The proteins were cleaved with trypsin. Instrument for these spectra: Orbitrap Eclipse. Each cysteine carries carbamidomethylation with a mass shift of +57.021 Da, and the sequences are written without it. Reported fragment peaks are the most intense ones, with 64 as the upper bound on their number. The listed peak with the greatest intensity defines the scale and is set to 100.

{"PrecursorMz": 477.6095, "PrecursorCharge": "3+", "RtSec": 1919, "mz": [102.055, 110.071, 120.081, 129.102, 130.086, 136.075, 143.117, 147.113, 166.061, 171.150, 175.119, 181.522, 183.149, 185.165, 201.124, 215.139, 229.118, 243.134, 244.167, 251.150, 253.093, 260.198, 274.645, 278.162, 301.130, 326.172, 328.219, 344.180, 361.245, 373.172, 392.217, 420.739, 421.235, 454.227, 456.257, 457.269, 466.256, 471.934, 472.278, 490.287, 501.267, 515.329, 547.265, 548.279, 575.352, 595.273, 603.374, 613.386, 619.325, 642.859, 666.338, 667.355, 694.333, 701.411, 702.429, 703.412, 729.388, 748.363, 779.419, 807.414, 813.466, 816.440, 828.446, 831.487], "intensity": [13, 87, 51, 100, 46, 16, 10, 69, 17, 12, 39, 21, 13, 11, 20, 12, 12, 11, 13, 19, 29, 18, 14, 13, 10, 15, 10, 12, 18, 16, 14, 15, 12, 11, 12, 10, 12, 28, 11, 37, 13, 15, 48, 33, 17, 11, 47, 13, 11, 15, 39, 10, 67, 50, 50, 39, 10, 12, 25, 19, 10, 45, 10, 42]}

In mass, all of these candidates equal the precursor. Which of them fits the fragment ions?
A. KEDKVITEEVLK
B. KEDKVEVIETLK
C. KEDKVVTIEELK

Option B. b and y ion matches: 6 for A, 12 for B and 7 for C.

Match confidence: 99%
Assignments:
- 147.11: y1
- 260.20: y2
- 361.25: y3
- 490.29: y4
- 603.37: y5
- 702.43: y6
- 831.49: y7
- 373.17: b3
- 501.27: b4
- 729.39: b6
- 828.45: b7
- 642.86: b11^2+
- 129.10: y1-18
- 130.09: y1-17
- 472.28: y4-18
- 813.47: y7-18
- 457.27: y8-17^2+
- 471.93: parent-17^3+
- 326.17: int. IET-18
- 344.18: int. IET
- 102.06: imm E